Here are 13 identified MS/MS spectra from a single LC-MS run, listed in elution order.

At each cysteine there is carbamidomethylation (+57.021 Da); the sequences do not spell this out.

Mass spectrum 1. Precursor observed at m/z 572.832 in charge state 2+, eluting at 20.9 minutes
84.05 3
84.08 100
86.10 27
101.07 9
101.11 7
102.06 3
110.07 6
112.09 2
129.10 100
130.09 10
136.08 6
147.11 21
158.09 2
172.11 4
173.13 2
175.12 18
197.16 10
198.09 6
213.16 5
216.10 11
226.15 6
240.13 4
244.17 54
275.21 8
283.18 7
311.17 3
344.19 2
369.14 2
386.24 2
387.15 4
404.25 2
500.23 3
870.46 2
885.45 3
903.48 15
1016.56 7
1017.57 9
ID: KIEEQLEKK
Posterior probability: 0.99
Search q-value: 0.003
Fragment ions: [(147.11, "y(1)"), (275.21, "y(2)"), (404.25, "y(3)"), (903.48, "y(7)"), (1016.56, "y(8)"), (870.46, "b(7)"), (129.10, "y(1)-H2O"), (130.09, "y(1)-NH3"), (386.24, "y(3)-H2O"), (101.11, "a(1)"), (369.14, "int EEQ-H2O"), (387.15, "int EEQ"), (500.23, "int IEEQ"), (84.05, "E-H2O immonium"), (84.08, "K-NH3 immonium"), (86.10, "L/I immonium"), (101.07, "Q immonium"), (102.06, "E immonium"), (1017.57, "y(8) M+1")]

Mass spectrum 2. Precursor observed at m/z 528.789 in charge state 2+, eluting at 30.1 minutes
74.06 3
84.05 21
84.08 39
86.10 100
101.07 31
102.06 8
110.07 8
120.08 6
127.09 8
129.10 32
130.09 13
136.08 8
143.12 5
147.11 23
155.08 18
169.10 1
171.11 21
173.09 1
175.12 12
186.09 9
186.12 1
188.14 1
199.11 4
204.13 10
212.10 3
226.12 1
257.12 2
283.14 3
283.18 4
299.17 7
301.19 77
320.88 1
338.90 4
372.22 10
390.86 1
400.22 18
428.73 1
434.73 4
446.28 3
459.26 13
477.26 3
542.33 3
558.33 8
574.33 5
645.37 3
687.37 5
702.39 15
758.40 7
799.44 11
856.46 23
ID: LGQAEVSAPGK
Posterior probability: 0.99
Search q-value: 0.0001
Fragment ions: [(147.11, "y(1)"), (204.13, "y(2)"), (301.19, "y(3)"), (372.22, "y(4)"), (459.26, "y(5)"), (558.33, "y(6)"), (687.37, "y(7)"), (758.40, "y(8)"), (171.11, "b(2)"), (299.17, "b(3)"), (129.10, "y(1)-H2O"), (130.09, "y(1)-NH3"), (186.12, "y(2)-H2O"), (283.18, "y(3)-H2O"), (434.73, "y(9)-H2O²⁺"), (143.12, "a(2)"), (127.09, "int PG-CO"), (155.08, "int PG"), (169.10, "int AP"), (186.09, "int GQ"), (226.12, "int APG"), (257.12, "int GQA"), (84.05, "E-H2O immonium"), (84.08, "K-NH3 immonium"), (86.10, "L/I immonium"), (101.07, "Q immonium"), (102.06, "E immonium")]

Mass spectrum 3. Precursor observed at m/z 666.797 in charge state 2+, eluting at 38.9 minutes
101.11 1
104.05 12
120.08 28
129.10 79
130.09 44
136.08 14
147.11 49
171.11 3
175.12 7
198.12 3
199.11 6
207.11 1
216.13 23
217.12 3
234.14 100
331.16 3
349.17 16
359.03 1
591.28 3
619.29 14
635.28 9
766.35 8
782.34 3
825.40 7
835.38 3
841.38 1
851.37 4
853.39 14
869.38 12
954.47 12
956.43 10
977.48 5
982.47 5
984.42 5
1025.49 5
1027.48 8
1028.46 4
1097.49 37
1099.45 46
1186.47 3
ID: FARDEFSMDSK
Posterior probability: 0.99
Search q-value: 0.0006
Fragment ions: [(147.11, "y(1)"), (234.14, "y(2)"), (349.17, "y(3)"), (619.29, "b(5)"), (766.35, "b(6)"), (853.39, "b(7)"), (984.42, "b(8)"), (1099.45, "b(9)"), (129.10, "y(1)-H2O"), (130.09, "y(1)-NH3"), (216.13, "y(2)-H2O"), (217.12, "y(2)-NH3"), (331.16, "y(3)-H2O"), (835.38, "b(7)-H2O"), (956.43, "a(8)"), (101.11, "K immonium"), (104.05, "M immonium"), (120.08, "F immonium")]

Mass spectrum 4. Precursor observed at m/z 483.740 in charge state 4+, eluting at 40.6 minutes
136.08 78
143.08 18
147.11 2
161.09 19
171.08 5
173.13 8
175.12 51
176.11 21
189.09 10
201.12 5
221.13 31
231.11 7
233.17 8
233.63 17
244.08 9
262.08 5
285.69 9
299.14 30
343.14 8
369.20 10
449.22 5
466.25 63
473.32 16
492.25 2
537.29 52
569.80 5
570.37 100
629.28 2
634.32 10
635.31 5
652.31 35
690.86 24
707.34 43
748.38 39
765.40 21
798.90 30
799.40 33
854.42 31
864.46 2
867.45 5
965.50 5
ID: STFTDIERDHCPGLKR
Posterior probability: 0.99
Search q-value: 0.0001
Fragment ions: [(175.12, "y(1)"), (473.32, "y(4)"), (570.37, "y(5)"), (285.69, "y(5)²⁺"), (867.45, "y(7)"), (569.80, "y(9)²⁺"), (634.32, "y(10)²⁺"), (690.86, "y(11)²⁺"), (748.38, "y(12)²⁺"), (798.90, "y(13)²⁺"), (189.09, "b(2)"), (171.08, "b(2)-H2O"), (161.09, "a(2)"), (799.40, "y(13)²⁺ M+1")]
Likely also present: YYCTVIDAPGHR, 3+, precursor 484.56. Ions: y(3) 369.20, y(4) 466.25, y(5) 537.29, y(6) 652.31, y(7) 765.40

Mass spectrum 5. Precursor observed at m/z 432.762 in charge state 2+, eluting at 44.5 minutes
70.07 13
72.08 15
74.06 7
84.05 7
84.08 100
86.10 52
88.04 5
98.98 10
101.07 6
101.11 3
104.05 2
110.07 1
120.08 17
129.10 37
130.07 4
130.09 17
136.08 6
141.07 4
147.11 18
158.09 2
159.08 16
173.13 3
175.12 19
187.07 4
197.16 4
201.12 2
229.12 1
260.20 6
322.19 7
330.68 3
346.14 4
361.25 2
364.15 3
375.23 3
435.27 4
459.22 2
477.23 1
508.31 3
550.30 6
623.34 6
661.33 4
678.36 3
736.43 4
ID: KLDFTLK
Posterior probability: 0.99
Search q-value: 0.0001
Fragment ions: [(147.11, "y(1)"), (260.20, "y(2)"), (361.25, "y(3)"), (508.31, "y(4)"), (623.34, "y(5)"), (736.43, "y(6)"), (129.10, "y(1)-H2O"), (130.09, "y(1)-NH3"), (101.11, "a(1)"), (346.14, "int DFT-H2O"), (364.15, "int DFT"), (477.23, "int LDFT"), (74.06, "T immonium"), (84.08, "K-NH3 immonium"), (86.10, "L/I immonium"), (88.04, "D immonium"), (120.08, "F immonium")]

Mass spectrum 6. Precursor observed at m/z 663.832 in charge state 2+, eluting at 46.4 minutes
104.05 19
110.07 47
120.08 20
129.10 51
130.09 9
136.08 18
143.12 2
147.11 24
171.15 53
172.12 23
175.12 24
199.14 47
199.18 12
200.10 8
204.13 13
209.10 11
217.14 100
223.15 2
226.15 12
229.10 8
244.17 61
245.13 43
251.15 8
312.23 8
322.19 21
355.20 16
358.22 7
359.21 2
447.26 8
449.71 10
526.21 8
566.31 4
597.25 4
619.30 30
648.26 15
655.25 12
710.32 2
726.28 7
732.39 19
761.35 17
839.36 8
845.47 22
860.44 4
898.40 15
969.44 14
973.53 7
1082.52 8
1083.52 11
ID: MILAHLCDEPK
Posterior probability: 0.99
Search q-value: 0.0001
Fragment ions: [(147.11, "y(1)"), (244.17, "y(2)"), (648.26, "y(5)"), (761.35, "y(6)"), (898.40, "y(7)"), (449.71, "y(7)²⁺"), (969.44, "y(8)"), (1082.52, "y(9)"), (245.13, "b(2)"), (358.22, "b(3)"), (566.31, "b(5)"), (129.10, "y(1)-H2O"), (130.09, "y(1)-NH3"), (226.15, "y(2)-H2O"), (355.20, "y(3)-H2O"), (217.14, "a(2)"), (209.10, "int AH"), (223.15, "int HL-CO"), (251.15, "int HL"), (322.19, "int LAH"), (526.21, "int HLCD"), (104.05, "M immonium"), (110.07, "H immonium"), (1083.52, "y(9) M+1")]

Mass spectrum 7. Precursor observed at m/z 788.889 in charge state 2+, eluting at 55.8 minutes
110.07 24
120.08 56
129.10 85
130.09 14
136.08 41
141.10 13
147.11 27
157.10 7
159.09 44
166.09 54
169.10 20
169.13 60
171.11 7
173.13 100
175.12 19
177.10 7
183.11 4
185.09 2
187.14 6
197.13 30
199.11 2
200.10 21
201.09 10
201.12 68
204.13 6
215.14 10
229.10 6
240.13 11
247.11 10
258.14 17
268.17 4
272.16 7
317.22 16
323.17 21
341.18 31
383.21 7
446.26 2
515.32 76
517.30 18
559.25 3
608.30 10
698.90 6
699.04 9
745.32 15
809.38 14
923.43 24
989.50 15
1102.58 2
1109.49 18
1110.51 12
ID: TVAPVWNSNKDFQA
Posterior probability: 0.90
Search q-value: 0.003
From protein: UDP-xylose transporter 3 (UXT3, Q8RXL8)
Fragment ions: [(608.30, "y(5)"), (809.38, "y(7)"), (923.43, "y(8)"), (1109.49, "y(9)"), (201.12, "b(2)"), (272.16, "b(3)"), (200.10, "y(2)-H2O"), (201.09, "y(2)-NH3"), (183.11, "b(2)-H2O"), (173.13, "a(2)"), (268.17, "int VAP"), (383.21, "int PVW"), (120.08, "F immonium"), (159.09, "W immonium")]

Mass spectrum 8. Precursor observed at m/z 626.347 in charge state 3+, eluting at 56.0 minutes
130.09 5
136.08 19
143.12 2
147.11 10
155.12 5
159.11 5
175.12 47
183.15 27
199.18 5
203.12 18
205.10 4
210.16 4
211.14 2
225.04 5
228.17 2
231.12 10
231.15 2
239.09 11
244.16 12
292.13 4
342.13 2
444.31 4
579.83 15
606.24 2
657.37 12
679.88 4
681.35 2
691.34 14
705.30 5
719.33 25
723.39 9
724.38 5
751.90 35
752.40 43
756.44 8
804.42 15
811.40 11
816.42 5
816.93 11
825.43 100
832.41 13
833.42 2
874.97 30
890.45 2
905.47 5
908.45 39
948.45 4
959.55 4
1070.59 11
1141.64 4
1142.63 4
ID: KVFGSAEASNLVTELRR
Posterior probability: 0.99
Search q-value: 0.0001
Fragment ions: [(175.12, "y(1)"), (444.31, "y(3)"), (579.83, "y(10)²⁺"), (679.88, "y(12)²⁺"), (723.39, "y(13)²⁺"), (751.90, "y(14)²⁺"), (825.43, "y(15)²⁺"), (874.97, "y(16)²⁺"), (228.17, "b(2)"), (657.37, "y(5)-NH3"), (756.44, "y(6)-NH3"), (1070.59, "y(9)-NH3"), (1141.64, "y(10)-NH3"), (210.16, "b(2)-H2O"), (211.14, "b(2)-NH3"), (205.10, "int FG"), (292.13, "int FGS"), (752.40, "y(14)²⁺ M+1")]

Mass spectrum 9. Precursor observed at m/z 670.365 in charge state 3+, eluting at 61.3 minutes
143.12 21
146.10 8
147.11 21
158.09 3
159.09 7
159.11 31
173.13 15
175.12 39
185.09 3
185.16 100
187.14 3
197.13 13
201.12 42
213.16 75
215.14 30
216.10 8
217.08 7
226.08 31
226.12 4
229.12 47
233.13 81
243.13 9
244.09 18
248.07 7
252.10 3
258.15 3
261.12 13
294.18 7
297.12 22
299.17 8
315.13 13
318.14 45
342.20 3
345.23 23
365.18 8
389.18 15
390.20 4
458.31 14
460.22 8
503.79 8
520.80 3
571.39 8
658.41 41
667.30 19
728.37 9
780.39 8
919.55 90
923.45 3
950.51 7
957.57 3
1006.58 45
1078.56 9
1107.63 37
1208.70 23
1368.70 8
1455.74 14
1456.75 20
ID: VIVEISCTTSPNHLIAVR
Posterior probability: 0.99
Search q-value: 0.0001
Fragment ions: [(175.12, "y(1)"), (345.23, "y(3)"), (458.31, "y(4)"), (571.39, "y(5)"), (919.55, "y(8)"), (1006.58, "y(9)"), (503.79, "y(9)²⁺"), (1107.63, "y(10)"), (1368.70, "y(12)"), (1455.74, "y(13)"), (728.37, "y(13)²⁺"), (213.16, "b(2)"), (158.09, "y(1)-NH3"), (185.16, "a(2)"), (173.13, "int IS-CO"), (185.09, "int SP"), (201.12, "int IS"), (215.14, "int EI-CO"), (229.12, "int VE"), (243.13, "int EI"), (248.07, "int SC"), (342.20, "int IVE"), (1456.75, "y(13) M+1")]

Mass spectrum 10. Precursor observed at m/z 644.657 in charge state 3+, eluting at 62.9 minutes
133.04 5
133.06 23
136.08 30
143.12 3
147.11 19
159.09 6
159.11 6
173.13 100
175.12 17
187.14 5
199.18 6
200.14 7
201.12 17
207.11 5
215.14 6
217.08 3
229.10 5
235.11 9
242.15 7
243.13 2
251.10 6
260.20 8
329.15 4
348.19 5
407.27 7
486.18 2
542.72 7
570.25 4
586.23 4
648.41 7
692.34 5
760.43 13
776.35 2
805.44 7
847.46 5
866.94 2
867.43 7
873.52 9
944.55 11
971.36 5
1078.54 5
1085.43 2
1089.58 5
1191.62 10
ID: SICDKGHDEEILQFLK
Posterior probability: 0.90
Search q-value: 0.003
Fragment ions: [(147.11, "y(1)"), (260.20, "y(2)"), (407.27, "y(3)"), (648.41, "y(5)"), (201.12, "b(2)"), (586.23, "b(10)²⁺"), (173.13, "a(2)"), (215.14, "int EI-CO"), (242.15, "int LQ"), (243.13, "int EI"), (133.04, "C(cam) immonium")]

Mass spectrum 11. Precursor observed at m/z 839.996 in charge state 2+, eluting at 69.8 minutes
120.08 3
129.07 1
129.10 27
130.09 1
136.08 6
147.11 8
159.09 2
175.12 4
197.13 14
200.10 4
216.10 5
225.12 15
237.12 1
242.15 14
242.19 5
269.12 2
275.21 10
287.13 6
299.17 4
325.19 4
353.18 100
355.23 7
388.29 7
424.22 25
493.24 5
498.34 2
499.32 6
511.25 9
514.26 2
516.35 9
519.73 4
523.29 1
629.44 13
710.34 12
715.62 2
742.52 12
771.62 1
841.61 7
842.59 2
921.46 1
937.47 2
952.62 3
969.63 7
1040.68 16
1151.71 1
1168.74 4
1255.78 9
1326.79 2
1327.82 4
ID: SHDLISGGSVPKLLKK
Posterior probability: 0.90
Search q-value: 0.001
Fragment ions: [(147.11, "y(1)"), (275.21, "y(2)"), (388.29, "y(3)"), (710.34, "b(7)"), (129.10, "y(1)-H2O"), (130.09, "y(1)-NH3"), (952.62, "y(9)-NH3")]

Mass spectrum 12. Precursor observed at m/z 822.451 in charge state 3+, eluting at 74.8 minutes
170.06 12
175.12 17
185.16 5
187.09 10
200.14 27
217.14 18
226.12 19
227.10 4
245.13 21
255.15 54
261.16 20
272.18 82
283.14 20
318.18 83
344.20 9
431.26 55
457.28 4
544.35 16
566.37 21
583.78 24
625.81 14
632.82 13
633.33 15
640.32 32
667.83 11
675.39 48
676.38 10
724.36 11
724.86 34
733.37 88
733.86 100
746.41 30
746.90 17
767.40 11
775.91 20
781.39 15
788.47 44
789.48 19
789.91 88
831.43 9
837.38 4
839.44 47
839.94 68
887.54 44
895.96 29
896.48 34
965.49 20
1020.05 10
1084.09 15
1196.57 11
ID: WLKELRDHADSNIVIMLIGNK
Posterior probability: 0.90
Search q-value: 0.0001
Fragment ions: [(261.16, "y(2)"), (318.18, "y(3)"), (431.26, "y(4)"), (544.35, "y(5)"), (675.39, "y(6)"), (788.47, "y(7)"), (887.54, "y(8)"), (632.82, "b(10)²⁺"), (733.37, "b(12)²⁺"), (789.91, "b(13)²⁺"), (839.44, "b(14)²⁺"), (667.83, "b(11)-NH3²⁺"), (724.36, "b(12)-H2O²⁺"), (724.86, "b(12)-NH3²⁺"), (781.39, "b(13)-NH3²⁺"), (272.18, "a(2)"), (217.14, "int IM-CO"), (245.13, "int IM"), (344.20, "int VIM"), (457.28, "int IVIM"), (633.33, "b(10)²⁺ M+1"), (733.86, "b(12)²⁺ M+1")]

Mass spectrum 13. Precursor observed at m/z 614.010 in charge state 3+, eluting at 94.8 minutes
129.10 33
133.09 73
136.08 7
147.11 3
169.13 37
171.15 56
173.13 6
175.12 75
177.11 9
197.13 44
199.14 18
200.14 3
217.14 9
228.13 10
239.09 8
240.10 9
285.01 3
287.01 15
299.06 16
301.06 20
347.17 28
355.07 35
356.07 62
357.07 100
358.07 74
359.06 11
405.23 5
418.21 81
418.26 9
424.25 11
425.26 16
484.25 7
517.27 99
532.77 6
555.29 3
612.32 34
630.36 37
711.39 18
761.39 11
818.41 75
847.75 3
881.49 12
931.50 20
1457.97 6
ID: VVPVVQMGVIGMIVAGDR
Posterior probability: 0.99
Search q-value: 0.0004
Fragment ions: [(175.12, "y(1)"), (347.17, "y(3)"), (418.21, "y(4)"), (517.27, "y(5)"), (630.36, "y(6)"), (761.39, "y(7)"), (818.41, "y(8)"), (931.50, "y(9)"), (199.14, "b(2)"), (171.15, "a(2)"), (169.13, "int VP-CO"), (197.13, "int VP"), (200.14, "int VQ-CO"), (228.13, "int VQ"), (424.25, "int PVVQ"), (555.29, "int PVVQM")]

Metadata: Taxonomy: Arabidopsis thaliana. Liquid-grown seedling roots treated with NAA; DTSSP crosslinking, microsome solubilisation in CHAPS, anti-GFP magnetic bead co-IP; short SDS-PAGE, in-gel trypsin digestion; C18 nanoLC 60 min gradient, Q Exactive HF, top-12 HCD. Sample conditions: strain: Col-0; material: roots; treatment: naphthyl acetic acid; dose: 5 µM; time: 3 days after treatment (17 days growth); medium: 0.3x Murashige and Skoog, 1% sucrose, liquid; extract: anti-GFP co-immunoprecipitation of crosslinked microsomes. The protease used was trypsin.